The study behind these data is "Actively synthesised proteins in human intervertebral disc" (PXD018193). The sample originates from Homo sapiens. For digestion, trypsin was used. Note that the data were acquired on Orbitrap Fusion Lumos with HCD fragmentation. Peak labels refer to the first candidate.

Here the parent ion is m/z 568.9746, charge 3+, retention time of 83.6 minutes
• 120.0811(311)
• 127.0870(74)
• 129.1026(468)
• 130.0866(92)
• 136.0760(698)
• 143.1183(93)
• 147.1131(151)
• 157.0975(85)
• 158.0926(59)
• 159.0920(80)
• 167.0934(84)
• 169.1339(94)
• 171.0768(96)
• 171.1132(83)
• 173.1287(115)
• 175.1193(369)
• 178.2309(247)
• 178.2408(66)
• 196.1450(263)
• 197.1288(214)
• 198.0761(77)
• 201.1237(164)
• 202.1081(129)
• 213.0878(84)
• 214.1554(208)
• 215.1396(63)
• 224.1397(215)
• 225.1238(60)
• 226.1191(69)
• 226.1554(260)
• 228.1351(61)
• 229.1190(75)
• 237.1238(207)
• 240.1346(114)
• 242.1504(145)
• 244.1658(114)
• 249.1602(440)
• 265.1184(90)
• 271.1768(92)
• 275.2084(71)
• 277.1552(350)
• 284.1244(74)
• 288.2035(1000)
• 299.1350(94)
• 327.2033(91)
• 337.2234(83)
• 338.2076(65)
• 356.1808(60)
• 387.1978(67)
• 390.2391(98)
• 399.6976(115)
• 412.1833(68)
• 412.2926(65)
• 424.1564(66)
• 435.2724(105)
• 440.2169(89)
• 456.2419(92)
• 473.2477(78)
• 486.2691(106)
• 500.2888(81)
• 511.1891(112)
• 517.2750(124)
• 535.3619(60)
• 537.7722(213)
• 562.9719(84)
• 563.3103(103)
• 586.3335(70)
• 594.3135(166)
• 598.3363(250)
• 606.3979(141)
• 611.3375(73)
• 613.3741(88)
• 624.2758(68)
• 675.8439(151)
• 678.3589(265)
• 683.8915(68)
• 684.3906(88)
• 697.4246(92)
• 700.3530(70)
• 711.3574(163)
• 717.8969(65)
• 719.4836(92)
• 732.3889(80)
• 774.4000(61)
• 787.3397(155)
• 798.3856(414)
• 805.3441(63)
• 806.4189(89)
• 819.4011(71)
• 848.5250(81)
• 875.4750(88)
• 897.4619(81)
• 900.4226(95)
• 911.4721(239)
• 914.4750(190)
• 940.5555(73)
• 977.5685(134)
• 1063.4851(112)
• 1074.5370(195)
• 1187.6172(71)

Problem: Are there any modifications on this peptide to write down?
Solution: Yes. Present: carbamidomethylation on H9.

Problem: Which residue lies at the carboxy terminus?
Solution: R, arginine.

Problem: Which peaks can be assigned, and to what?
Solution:
136.08 imm Y
158.09 y1-NH3
175.12 y1
214.16 a2
224.14 b2-H2O
225.12 b2-NH3
242.15 b2
271.18 y2-NH3
288.20 y2
337.22 b3-H2O
338.21 b3-NH3
356.18 y5++
390.24 internal LIY
399.70 y6++
424.16 internal H(cam)ND
440.22 internal YLY
456.24 y7++
500.29 b4-H2O
511.19 internal SH(cam)ND
517.28 y4
537.77 y8++
562.97 p-H2O+++
563.31 p-H2O+++ iso1
594.31 y9++
613.37 b5-H2O
675.84 y10++
700.35 b11-H2O++
711.36 y5
732.39 y11++
798.39 y6
911.47 y7
1074.54 y8
1187.62 y9

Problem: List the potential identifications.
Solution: QLIYLYLSH(cam)NDIR
Est. probability: 90%